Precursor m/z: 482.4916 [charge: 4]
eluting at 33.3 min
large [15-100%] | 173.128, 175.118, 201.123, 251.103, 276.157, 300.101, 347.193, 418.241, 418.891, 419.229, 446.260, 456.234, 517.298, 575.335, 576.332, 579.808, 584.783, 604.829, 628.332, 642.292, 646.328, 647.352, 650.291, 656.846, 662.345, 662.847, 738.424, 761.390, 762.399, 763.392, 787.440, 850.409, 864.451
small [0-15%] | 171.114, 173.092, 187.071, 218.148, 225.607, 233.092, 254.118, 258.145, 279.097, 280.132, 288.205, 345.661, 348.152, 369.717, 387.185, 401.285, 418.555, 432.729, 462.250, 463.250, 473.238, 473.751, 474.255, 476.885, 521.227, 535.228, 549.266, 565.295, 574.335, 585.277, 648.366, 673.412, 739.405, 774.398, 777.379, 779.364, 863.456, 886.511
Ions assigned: y1+ 175.118; y2+ 288.205; y3+ 401.285; y6+ 673.412; y7+ 787.440; y8+ 886.511; y12++ 604.829; y13++ 662.345; y14+++ 474.255; b4++ 225.607; b5++ 254.118; b11++ 521.227; a2+ 171.114; y13++ 13C 662.847
Top candidate: PTHNGPDGGAHVNGSQIIR, probability 90%
Molecular formula: C80H127N29O27 | Calculated mass: 1925.9456 Da | Precursor error: -4.3 ppm | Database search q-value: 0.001 | Observed mass: 1925.937 Da

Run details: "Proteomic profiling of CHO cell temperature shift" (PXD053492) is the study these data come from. Sample organism: Cricetulus griseus. Experimental condition: strain: CHO-K1 (monoclonal antibody producing); material: cells; medium: SFM-II; treatment: temperature shift to 31 °C. Proteolytic enzyme: trypsin. The fragmentation method was HCD, and the measurements were made on Orbitrap Eclipse.